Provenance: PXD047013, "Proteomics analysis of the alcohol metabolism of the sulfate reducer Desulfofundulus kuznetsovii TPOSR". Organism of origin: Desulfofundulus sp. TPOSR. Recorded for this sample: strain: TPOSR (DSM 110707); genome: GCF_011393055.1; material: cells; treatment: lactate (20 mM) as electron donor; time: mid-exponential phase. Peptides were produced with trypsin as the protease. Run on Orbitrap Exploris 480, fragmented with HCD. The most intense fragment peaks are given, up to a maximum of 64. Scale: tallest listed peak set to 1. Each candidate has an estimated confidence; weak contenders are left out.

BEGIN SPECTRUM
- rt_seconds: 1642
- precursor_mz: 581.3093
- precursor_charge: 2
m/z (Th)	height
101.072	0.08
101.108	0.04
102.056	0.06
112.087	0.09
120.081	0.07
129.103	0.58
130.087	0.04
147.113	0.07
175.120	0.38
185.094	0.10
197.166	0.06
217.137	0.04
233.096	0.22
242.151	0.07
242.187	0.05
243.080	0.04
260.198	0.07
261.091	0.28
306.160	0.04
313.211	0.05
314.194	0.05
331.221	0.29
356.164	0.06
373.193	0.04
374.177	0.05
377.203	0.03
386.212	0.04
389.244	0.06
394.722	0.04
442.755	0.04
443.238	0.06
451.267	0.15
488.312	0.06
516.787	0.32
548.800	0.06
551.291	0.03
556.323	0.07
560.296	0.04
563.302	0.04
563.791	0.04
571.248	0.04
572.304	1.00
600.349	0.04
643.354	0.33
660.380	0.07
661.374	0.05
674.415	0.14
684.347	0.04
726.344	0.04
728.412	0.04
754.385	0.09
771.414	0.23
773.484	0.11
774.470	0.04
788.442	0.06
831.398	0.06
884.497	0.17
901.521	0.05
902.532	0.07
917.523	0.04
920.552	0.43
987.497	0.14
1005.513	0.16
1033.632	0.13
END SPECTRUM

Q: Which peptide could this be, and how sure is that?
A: EMLQSLERR
Conf.: very strong, 99%

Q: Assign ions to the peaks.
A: {"101.072": "imm Q", "102.056": "a1", "112.087": "imm R-NH3", "175.120": "y1", "233.096": "a2", "242.151": "int. LQ", "243.080": "b2-H2O", "261.091": "b2", "313.211": "y2-H2O", "314.194": "y2-NH3", "331.221": "y2", "356.164": "b3-H2O", "373.193": "int. MLQ", "374.177": "b3", "386.212": "y6-NH3²⁺", "394.722": "y6²⁺", "442.755": "y7-NH3²⁺", "443.238": "y3-NH3", "451.267": "y7²⁺", "516.787": "y8²⁺", "556.323": "y4-NH3", "572.304": "p-H2O²⁺", "643.354": "y5-NH3", "660.380": "y5", "684.347": "b6-H2O", "771.414": "y6-NH3", "788.442": "y6", "831.398": "b7", "884.497": "y7-NH3", "901.521": "y7", "987.497": "b8"}
Likely co-fragmented peptide: KIFVSVVELK [z=2] - y1 147.113, b2 242.187, y2 260.198, y3 389.244, y4 488.312, y6 674.415, y7 773.484, y8 920.552, y9 1033.632